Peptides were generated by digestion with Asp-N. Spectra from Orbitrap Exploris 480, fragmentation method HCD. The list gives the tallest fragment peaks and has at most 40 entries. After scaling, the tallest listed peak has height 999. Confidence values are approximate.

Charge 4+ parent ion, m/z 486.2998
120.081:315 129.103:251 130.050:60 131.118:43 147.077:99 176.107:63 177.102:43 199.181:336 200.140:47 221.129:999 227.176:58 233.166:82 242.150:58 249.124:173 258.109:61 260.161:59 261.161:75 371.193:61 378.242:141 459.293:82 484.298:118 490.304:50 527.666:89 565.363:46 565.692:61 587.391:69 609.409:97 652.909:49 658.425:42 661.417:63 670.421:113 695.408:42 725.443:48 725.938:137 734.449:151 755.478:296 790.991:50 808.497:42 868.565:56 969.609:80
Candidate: TFLIQEIKTLPAKAKIQ, high, 99%
Modified residues: none
Theoretical neutral mass: 1941.1663 Da
Intensity explained: 85%
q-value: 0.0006
Neutral mass: 1941.170 Da
Order not shown by the fragments: T1-F2, E6-K8, A14-K15
Assigned peaks: a2 221.129 | internal LI-CO 199.181 | immonium F 120.081 | y7 755.478 | b2 249.124 | y13++ 734.449 | y7++ 378.242 | y13-NH3++ 725.938 | y12++ 670.421 | y1 147.077 | internal PAKAKI 609.409 | y14+++ 527.666 | internal FL-CO 233.166 | y4 459.293 | y9 969.609 | internal FL 261.161 | y5 587.391 | y12-H2O++ 661.417 | internal IQE 371.193 | internal QE 258.109 | y15+++ iso1 565.692 | y1-NH3 130.050 | y2 260.161 | internal LI 227.176 | y2-H2O 242.150 | y8 868.565 | y14++ 790.991 | y13-H2O++ 725.443 | internal AK 200.140 | y15+++ 565.363 | y6 658.425